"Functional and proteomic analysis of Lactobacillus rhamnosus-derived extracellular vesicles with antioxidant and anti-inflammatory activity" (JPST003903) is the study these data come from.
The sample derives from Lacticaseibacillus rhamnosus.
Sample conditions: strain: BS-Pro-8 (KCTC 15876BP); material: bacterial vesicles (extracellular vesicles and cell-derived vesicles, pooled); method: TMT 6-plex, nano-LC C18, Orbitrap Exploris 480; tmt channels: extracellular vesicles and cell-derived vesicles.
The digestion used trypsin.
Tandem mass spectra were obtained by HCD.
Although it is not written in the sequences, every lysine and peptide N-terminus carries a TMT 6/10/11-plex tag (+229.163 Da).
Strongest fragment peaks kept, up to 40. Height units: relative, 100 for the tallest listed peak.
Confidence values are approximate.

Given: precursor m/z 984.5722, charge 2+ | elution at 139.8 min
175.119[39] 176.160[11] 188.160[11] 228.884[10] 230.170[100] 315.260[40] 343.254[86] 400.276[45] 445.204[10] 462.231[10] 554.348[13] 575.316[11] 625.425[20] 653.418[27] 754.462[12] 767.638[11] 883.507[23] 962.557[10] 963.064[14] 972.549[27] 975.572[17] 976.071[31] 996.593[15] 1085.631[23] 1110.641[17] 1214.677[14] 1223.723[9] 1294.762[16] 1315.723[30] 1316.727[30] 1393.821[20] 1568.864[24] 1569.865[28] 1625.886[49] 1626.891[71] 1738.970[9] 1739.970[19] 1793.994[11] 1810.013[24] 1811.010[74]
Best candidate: LGPGVTELGGLAVIGTER (secure)
Modified residues: only the fixed ones
Elemental formula: C84[13C]4H151N22[15N]O27
Share of listed intensity explained: 81%
Protein: Protein translocase subunit SecA (secA, A0AAP8J252)
Location: 495-512
Taxon: Lacticaseibacillus rhamnosus
Neutral mass: 1967.130 Da
Matched peaks: 175.119 y1, 462.231 y4, 575.316 y5, 972.549 y10, 1085.631 y11, 1214.677 y12, 1315.723 y13, 1568.864 y16, 1625.886 y17, 343.254 b1, 400.276 b2, 554.348 b4, 653.418 b5, 754.462 b6, 883.507 b7, 996.593 b8, 1110.641 b10, 1223.723 b11, 1294.762 b12, 1393.821 b13, 445.204 y4-NH3, 315.260 a1, 625.425 a5, 975.572 parent-H2O^2+, 230.170 cleaved tag, 976.071 parent-H2O^2+ isotope, 1316.727 y13 isotope, 1569.865 y16 isotope, 1626.891 y17 isotope